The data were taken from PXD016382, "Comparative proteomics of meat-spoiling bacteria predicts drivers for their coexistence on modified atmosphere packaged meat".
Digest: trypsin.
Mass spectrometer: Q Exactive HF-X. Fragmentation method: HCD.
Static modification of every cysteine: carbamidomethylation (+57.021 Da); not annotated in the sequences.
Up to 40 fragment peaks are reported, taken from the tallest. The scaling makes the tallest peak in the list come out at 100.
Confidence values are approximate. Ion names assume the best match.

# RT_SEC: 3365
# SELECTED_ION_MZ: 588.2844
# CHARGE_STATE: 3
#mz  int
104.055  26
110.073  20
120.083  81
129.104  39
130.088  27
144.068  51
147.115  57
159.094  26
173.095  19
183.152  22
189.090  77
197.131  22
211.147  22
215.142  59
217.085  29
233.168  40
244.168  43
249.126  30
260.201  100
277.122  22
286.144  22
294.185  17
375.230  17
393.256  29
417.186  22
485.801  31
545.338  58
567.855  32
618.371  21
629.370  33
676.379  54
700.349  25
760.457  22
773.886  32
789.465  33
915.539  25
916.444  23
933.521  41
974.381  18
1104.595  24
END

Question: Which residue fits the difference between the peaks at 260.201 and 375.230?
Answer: Between the peaks lies a gap of 115.029, matching aspartate (D), for which the residue mass is 115.027.

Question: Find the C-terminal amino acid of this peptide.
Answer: Lysine, symbol K.

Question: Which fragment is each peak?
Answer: 104.06: Imm-M, 110.07: Imm-H, 129.10: y(1)-18, 130.09: y(1)-17, 147.12: y(1), 159.09: Imm-W, 189.09: a(2), 217.09: b(2), 260.20: y(2), 286.14: int(GLD), 375.23: y(3), 417.19: int(MGLD), 545.34: y(5), 676.38: y(6), 773.89: y(13)^2, 789.47: y(7), 974.38: b(8), 1104.60: y(9)

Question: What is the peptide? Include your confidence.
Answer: DTM(+15.99)TGHWEIMGLDIK
Conf.: 0.99

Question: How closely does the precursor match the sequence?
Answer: Theoretical m/z 588.2761; mass error +14.0 ppm.

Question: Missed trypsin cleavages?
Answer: It has none.

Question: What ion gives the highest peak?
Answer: At m/z 260.201: y(2), corresponding to the last 2 residues (IK), charge 1+.

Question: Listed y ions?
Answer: y1, y2, y3, y5, y6, y7, y9 and y13.